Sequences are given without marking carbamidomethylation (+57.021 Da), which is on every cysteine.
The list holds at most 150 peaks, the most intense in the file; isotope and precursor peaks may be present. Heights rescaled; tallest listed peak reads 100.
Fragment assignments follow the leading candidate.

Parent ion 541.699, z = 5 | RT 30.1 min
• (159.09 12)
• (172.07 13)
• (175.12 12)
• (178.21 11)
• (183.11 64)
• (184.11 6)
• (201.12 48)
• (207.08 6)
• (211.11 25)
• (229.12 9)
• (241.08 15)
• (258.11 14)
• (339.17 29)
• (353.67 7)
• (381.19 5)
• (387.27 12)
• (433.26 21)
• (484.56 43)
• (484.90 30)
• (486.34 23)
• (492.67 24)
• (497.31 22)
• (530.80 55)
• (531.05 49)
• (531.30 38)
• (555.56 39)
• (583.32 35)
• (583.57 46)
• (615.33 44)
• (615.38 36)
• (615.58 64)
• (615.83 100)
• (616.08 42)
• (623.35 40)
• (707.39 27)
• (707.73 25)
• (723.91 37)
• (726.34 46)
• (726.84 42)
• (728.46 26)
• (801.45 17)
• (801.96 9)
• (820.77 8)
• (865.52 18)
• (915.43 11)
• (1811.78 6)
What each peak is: y_1 (175.12) | y_3 (387.27) | y_4 (486.34) | y_5 (615.38) | y_6 (728.46) | y_7 (865.52) | y_7^2 (433.26) | y_8^2 (497.31) | y_10^2 (623.35) | y_14^2 (801.45) | y_18^3 (707.39) | b_2 (229.12) | b_2-18 (211.11) | b_3-18 (339.17) | a_2 (201.12) | int. HDK (381.19) | y_18^3 isotope (707.73) | y_14^2 isotope (801.96)
Candidate: EVQEVYRAQGVSIHDKHIEVIVR
Estimated confidence: 0.99
Modified residues: none | Monoisotopic mass: 2703.4456 Da | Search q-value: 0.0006 | Source protein: DNA-directed RNA polymerase subunit beta' (rpoC, A0QS66) | Organism: Mycolicibacterium smegmatis | Measured neutral mass: 2703.459 Da | Order not shown by the fragments: E1-V2, Q3-V5, Y6-Q9, G10-I13, H14-D15, I21-V22

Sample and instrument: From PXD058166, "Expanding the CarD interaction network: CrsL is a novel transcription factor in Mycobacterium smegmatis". Source species: Mycolicibacterium smegmatis. Sample details: material: cells; genotype: CarD-FLAG; treatment: anhydrotetracycline induction; dose: 1 ng/mL anhydrotetracycline; time: exponential phase (6 h); medium: Middlebrook 7H9 with 0.2% glycerol and 0.05% Tween 80; extract: anti-FLAG immunoprecipitation eluate. Digestion was done with trypsin. Recorded with HCD fragmentation (instrument: Orbitrap Fusion Lumos).